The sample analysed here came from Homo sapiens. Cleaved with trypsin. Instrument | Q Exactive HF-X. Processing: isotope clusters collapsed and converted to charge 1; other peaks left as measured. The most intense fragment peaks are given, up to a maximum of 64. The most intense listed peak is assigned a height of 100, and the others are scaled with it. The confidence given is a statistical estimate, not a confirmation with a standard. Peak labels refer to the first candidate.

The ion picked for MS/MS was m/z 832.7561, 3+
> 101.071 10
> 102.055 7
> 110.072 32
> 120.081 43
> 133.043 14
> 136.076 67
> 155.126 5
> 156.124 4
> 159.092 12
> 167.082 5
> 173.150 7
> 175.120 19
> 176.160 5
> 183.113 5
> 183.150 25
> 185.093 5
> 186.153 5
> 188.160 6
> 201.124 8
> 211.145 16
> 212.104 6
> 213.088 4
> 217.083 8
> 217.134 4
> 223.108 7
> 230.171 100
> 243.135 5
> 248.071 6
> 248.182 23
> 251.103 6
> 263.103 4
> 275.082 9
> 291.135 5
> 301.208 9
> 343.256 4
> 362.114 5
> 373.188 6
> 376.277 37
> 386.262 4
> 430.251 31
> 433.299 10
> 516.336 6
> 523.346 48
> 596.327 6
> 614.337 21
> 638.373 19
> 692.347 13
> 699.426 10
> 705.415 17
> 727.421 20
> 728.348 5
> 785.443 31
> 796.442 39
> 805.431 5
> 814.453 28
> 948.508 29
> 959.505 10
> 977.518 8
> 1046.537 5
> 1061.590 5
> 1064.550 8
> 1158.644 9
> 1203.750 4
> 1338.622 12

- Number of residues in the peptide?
  It has 17 residues.

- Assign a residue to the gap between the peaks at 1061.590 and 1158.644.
  The peaks are 97.054 apart, matching proline (P) with residue mass 97.053.

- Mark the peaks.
  376.277: y1 +K[+229.1629], 523.346: y2 +F, 638.373: y3 +D, 785.443: y4 +F, 948.508: y5 +Y, 1061.590: y6 +L, 1158.644: y7 +P, 301.208: b1 +[+229.1629]-A, 430.251: b2 +E, 614.337: b4 +PS, 727.421: b5 +I, 814.453: b6 +S, 977.518: b7 +Y, 1064.550: b8 +S, 1338.622: b10 +C[+57.0215]N, 596.327: b4-H2O, 796.442: b6-H2O, 959.505: b7-H2O, 1046.537: b8-H2O, 699.426: a5, 167.082: int(PS-H2O), 183.113: int(SI-H2O), 183.150: int(PL-CO), 185.093: int(PS), 201.124: int(SI), 211.145: int(PL), 212.104: int(NP), 223.108: int(SY-CO), 248.071: int(SC[+57.0215]), 251.103: int(SY), 263.103: int(FD), 275.082: int(C[+57.0215]N), 362.114: int(SC[+57.0215]N), 102.055: imm. E, 120.081: imm. F, 133.043: imm. C(cam), 136.076: imm. Y, 230.171: whole tag

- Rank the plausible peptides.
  {"[+229.1629]-AEPSISYSC[+57.0215]NPLYFDFK[+229.1629]": 0.99}

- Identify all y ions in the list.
  y1, y2, y3, y4, y5, y6 and y7.

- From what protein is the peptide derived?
  G patch domain-containing protein 8 (GPATCH8, Q9UKJ3), residues 561 to 577.

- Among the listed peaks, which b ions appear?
  b1, b2, b4, b5, b6, b7, b8 and b10.